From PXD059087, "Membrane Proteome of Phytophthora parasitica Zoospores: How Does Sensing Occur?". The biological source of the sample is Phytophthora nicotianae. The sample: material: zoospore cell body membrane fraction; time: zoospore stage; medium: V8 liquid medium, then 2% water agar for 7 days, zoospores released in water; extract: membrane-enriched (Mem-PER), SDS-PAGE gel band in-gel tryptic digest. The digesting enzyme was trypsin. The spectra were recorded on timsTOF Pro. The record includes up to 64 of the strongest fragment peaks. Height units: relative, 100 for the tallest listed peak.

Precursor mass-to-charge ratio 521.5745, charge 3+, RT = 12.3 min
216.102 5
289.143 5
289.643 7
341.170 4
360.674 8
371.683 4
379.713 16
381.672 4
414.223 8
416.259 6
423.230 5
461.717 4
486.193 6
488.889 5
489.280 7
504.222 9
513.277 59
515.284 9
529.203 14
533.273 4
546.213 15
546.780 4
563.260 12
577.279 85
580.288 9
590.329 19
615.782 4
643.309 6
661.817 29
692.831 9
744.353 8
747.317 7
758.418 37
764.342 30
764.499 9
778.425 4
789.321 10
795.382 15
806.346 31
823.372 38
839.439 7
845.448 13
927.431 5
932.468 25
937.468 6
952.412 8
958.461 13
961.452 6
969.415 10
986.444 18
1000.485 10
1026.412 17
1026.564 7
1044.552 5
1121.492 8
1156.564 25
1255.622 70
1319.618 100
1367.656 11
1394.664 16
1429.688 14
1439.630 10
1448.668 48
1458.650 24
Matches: {"NEYRPYYPM[Oxidation]ASR": "very high"}
Precursor error: +2.1 ppm
Annotated peaks:
577.279 → y_5
289.143 → y_5++
1156.564 → y_9
1319.618 → y_10
1448.668 → y_11
563.260 → b_4
823.372 → b_6
986.444 → b_7
513.277 → y_5-CH4SO
1255.622 → y_10-CH4SO
806.346 → b_6-NH3
969.415 → b_7-NH3
216.102 → a_2
795.382 → a_6
580.288 → internal YRPY